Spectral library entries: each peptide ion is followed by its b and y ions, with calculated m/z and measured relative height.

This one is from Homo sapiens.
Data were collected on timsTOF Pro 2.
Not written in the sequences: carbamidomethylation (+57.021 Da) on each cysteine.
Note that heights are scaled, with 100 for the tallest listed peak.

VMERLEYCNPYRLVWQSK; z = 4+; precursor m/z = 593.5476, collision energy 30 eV
[548.283,32] (y4)
[588.830,46] (y9++)
[645.851,47] (y10++)
[725.867,71] (y11++)
[758.387,100] (b6)
[862.916,55] (b13++)
[912.450,44] (b14++)
[921.450,38] (b7)
[1005.490,46] (b15++)

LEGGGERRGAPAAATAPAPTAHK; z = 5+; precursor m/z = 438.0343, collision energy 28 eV
[284.172,67] (y2)
[355.209,43] (y3)
[361.203,47] (y7++)
[456.257,53] (y4)
[553.309,97] (y5)
[576.299,100] (b12++)
[611.818,54] (b13++)
[624.346,80] (y6)
[647.337,91] (b14++)
[666.357,52] (y15++)
[697.860,54] (b15++)
[721.399,38] (y7)
[855.443,47] (b8)

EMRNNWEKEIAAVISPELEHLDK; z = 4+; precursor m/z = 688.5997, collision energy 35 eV
[490.756,88] (y8++)
[534.272,58] (y9++)
[609.272,100] (b9++)
[641.325,49] (y5)
[645.277,29] (b5)
[665.814,28] (b10++)
[675.867,70] (y12++)
[701.333,57] (b11++)
[736.851,51] (b12++)
[754.409,63] (y6)
[786.385,58] (b13++)
[831.357,52] (b6)
[842.927,65] (b14++)
[883.452,26] (y7)
[886.443,38] (b15++)
[960.399,21] (b7)
[980.505,56] (y8)
[1067.537,32] (y9)
[1217.537,42] (b9)

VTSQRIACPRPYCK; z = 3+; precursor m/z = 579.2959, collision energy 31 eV
[307.143,56] (y2)
[567.260,53] (y4)
[715.372,49] (b12++)
[723.361,47] (y5)
[724.866,43] (y11++)
[756.436,28] (b7)
[768.382,38] (y12++)
[795.387,20] (b13++)
[818.906,100] (y13++)
[820.413,55] (y6)
[916.467,40] (b8)
[980.444,31] (y7)
[1051.481,9] (y8)

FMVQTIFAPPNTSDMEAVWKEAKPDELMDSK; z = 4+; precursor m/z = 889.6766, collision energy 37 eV
[234.145,60] (y2)
[279.116,81] (b2)
[378.185,100] (b3)
[506.243,76] (b4)
[567.279,49] (y10++)
[607.291,98] (b5)
[695.848,69] (y12++)
[720.375,74] (b6)
[722.339,52] (y6)
[837.366,13] (y7)
[867.443,37] (b7)
[934.419,37] (y8)
[938.461,67] (y16++)
[938.480,52] (b8)
[1003.982,76] (y17++)
[1061.495,43] (y18++)
[1062.514,56] (y9)
[1105.011,59] (y19++)
[1133.551,19] (y10)
[1155.535,62] (y20++)
[1212.557,79] (y21++)
[1247.593,22] (b22++)
[1261.083,70] (y22++)
[1262.593,59] (y11)
[1309.609,43] (y23++)
[1311.640,35] (b23++)
[1418.662,35] (y25++)
[1525.728,57] (y27++)

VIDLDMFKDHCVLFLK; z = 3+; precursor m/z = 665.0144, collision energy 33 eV
[328.187,86] (b3)
[407.265,100] (y3)
[441.271,53] (b4)
[516.271,61] (y8++)
[520.349,37] (y4)
[556.298,43] (b5)
[607.797,70] (b10++)
[619.418,57] (y5)
[653.852,66] (y10++)
[687.338,44] (b6)
[719.373,69] (y11++)
[776.886,73] (y12++)
[779.448,23] (y6)
[833.428,46] (y13++)
[890.942,69] (y14++)
[916.507,47] (y7)
[947.484,32] (y15++)
[1031.534,10] (y8)
[1159.629,22] (y9)
[1374.618,44] (b11)

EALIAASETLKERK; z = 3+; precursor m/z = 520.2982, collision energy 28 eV
[303.214,2] (y2)
[314.171,8] (b3)
[387.745,4] (y6++)
[427.255,5] (b4)
[432.257,3] (y3)
[452.267,5] (y7++)
[495.783,14] (y8++)
[498.292,3] (b5)
[531.301,9] (y9++)
[560.352,12] (y4)
[566.820,100] (y10++)
[569.329,5] (b6)
[623.362,33] (y11++)
[673.436,3] (y5)
[679.904,12] (y12++)
[715.422,5] (y13++)
[774.483,12] (y6)
[903.526,7] (y7)
[990.558,4] (y8)
[999.536,4] (b10)
[1061.595,6] (y9)
[1132.632,2] (y10)
[1245.716,2] (y11)

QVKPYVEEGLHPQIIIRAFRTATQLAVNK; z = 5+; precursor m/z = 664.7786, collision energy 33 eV
[261.156,45] (y2)
[356.229,28] (b3)
[360.224,40] (y3)
[431.261,49] (y4)
[616.345,36] (b5)
[640.835,65] (b11++)
[672.404,15] (y6)
[715.414,100] (b6)
[773.452,38] (y7)
[794.968,15] (y14++)
[844.456,42] (b7)
[844.489,64] (y8)
[945.536,29] (y9)
[973.499,46] (b8)
[1020.607,48] (y18++)
[1143.604,38] (b10)
[1174.190,49] (y21++)
[1238.695,23] (b21++)

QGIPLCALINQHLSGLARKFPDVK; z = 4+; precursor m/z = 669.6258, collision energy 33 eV
[246.181,60] (y2)
[299.171,100] (b3)
[458.261,54] (y4)
[480.785,52] (y8++)
[605.329,5] (y5)
[609.354,85] (y11++)
[665.896,51] (y12++)
[669.339,86] (b6)
[673.356,49] (b12++)
[733.424,60] (y6)
[734.425,66] (y13++)
[740.376,74] (b7)
[773.414,17] (b14++)
[798.454,60] (y14++)
[853.460,11] (b8)
[855.476,42] (y15++)
[889.525,31] (y7)
[912.018,79] (y16++)
[960.562,5] (y8)
[966.544,28] (b9)
[968.560,40] (y17++)
[1004.079,71] (y18++)
[1084.094,27] (y19++)
[1130.668,30] (y10)
[1140.636,32] (y20++)
[1189.162,35] (y21++)
[1330.784,40] (y12)
[1467.843,11] (y13)

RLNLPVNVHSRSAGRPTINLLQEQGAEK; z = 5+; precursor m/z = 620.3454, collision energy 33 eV
[384.235,79] (b3)
[404.214,52] (y4)
[404.245,94] (b7++)
[497.319,100] (b4)
[532.273,61] (y5)
[643.876,41] (b11++)
[661.315,63] (y6)
[693.441,51] (b6)
[789.374,99] (y7)
[1043.611,47] (b9)

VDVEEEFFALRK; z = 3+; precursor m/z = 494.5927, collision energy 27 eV
[215.103,42] (b2)
[303.214,40] (y2)
[416.298,46] (y3)
[487.335,93] (y4)
[520.282,84] (y8++)
[572.256,25] (b5)
[584.803,42] (y9++)
[634.338,55] (y10++)
[634.404,100] (y5)
[691.851,78] (y11++)
[781.472,78] (y6)
[910.515,69] (y7)
[1039.557,18] (y8)
[1168.600,36] (y9)

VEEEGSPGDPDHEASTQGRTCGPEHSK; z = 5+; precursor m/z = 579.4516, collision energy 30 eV
[234.145,95] (y2)
[487.203,84] (b4)
[544.225,68] (b5)
[597.299,58] (y5)
[628.794,95] (y11++)
[631.257,78] (b6)
[654.321,8] (y6)
[758.352,100] (y14++)
[822.873,64] (y15++)
[891.403,88] (y16++)
[900.358,66] (b9)

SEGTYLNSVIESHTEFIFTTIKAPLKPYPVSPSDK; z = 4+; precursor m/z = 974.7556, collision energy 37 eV
[274.103,50] (b3)
[375.151,83] (b4)
[495.251,71] (y9++)
[533.257,36] (y5)
[559.298,64] (y10++)
[651.298,84] (b6)
[664.366,99] (y12++)
[699.885,79] (y13++)
[729.378,48] (y7)
[763.932,31] (y14++)
[765.341,78] (b7)
[951.442,49] (b9)
[995.056,52] (y18++)
[1027.989,20] (b18++)
[1051.598,80] (y19++)
[1064.526,61] (b10)
[1185.579,100] (b21++)
[1189.654,57] (y21++)
[1417.659,56] (b13)
[1647.750,8] (b15)